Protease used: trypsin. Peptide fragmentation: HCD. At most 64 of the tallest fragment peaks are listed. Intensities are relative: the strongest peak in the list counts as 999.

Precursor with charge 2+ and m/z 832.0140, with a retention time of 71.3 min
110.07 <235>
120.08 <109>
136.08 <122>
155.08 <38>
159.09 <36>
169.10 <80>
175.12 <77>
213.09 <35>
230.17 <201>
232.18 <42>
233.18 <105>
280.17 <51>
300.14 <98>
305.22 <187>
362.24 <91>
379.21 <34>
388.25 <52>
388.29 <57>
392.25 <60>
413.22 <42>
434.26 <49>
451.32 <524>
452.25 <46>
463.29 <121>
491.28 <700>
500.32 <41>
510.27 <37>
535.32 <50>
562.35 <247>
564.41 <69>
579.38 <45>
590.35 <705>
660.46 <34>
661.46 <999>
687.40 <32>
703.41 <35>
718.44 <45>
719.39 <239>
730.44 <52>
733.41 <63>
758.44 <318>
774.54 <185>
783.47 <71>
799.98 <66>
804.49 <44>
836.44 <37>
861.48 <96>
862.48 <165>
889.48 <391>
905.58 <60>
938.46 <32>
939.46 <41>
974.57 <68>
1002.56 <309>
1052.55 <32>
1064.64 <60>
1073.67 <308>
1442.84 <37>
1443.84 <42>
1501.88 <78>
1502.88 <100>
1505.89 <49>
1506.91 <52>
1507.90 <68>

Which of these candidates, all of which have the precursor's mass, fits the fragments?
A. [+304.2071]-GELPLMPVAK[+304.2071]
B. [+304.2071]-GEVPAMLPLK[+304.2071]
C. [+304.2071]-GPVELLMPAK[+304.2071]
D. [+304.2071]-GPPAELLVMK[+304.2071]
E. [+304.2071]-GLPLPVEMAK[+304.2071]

Best fit: B
b and y ions matched in the spectrum: 3 for A, 13 for B, 3 for C, 2 for D and 2 for E.

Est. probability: 99%
Peak annotations: {"169.10": "int PA", "300.14": "int PAM", "305.22": "tag ion", "362.24": "b1", "413.22": "int PAML", "451.32": "y1", "463.29": "a2", "491.28": "b2", "510.27": "int PAMLP", "562.35": "a3", "564.41": "y2", "590.35": "b3", "661.46": "y3", "687.40": "b4", "730.44": "a5", "758.44": "b5", "774.54": "y4", "861.48": "a6", "889.48": "b6", "905.58": "y5", "974.57": "a7", "1002.56": "b7", "1073.67": "y7"}